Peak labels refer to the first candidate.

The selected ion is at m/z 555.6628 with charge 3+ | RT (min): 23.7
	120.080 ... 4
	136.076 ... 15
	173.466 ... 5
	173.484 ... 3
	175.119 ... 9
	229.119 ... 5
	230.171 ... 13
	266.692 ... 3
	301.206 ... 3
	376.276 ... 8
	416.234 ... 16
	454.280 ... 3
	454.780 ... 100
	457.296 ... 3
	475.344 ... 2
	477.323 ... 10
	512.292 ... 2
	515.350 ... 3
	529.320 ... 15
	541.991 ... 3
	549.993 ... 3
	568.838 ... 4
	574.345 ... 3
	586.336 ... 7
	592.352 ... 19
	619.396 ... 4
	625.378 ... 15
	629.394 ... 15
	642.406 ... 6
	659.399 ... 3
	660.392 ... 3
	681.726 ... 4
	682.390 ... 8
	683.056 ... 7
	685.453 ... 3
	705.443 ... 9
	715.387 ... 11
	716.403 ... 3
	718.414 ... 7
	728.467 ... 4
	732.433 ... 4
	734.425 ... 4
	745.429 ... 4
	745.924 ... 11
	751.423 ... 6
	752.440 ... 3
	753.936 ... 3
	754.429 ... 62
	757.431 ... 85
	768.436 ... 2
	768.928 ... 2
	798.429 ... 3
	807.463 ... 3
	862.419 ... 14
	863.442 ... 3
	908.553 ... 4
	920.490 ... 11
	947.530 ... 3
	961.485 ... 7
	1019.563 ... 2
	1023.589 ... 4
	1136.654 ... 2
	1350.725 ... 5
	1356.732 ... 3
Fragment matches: Imm-Y = 136.076, y1 = 175.119, int(DI) = 229.119, cleaved tag = 230.171, y2^2 = 266.692, b1 = 301.206, b2 = 416.234, y5^2 = 454.780, y6^2 = 512.292, y2-NH3 = 515.350, b3 = 529.320, parent-NH3^3 = 549.993, y7^2 = 568.838, y8^2 = 625.378, y3-NH3 = 629.394, b4 = 642.406, y4-NH3 = 728.467, b5 = 757.431, y5 = 908.553, b6 = 920.490, b7 = 1019.563, y6 = 1023.589, y7 = 1136.654
Proposed peptide: (+229.16)-ADIIN(+0.98)YVNK(+229.16)R (secure, 99%)
Modified residues: a TMT 6/10/11-plex tag on the N-terminus, deamidation on N5 and a TMT 6/10/11-plex tag on K9; Error: +0.2 ppm; Explained intensity: 55%; Bond coverage: 9 of 9; Source protein: Uncharacterized protein (CHLRE_07g321400v5, A0A2K3DJ22); Species: Chlamydomonas reinhardtii; Precursor neutral mass: 1663.967 Da

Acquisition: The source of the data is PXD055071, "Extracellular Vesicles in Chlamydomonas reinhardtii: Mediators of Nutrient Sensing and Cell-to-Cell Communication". The sample derives from Chlamydomonas reinhardtii. Recorded for this sample: material: extracellular vesicles from culture medium. Cleaved with trypsin. The measurements used Orbitrap Fusion as the mass spectrometer and HCD for fragmentation.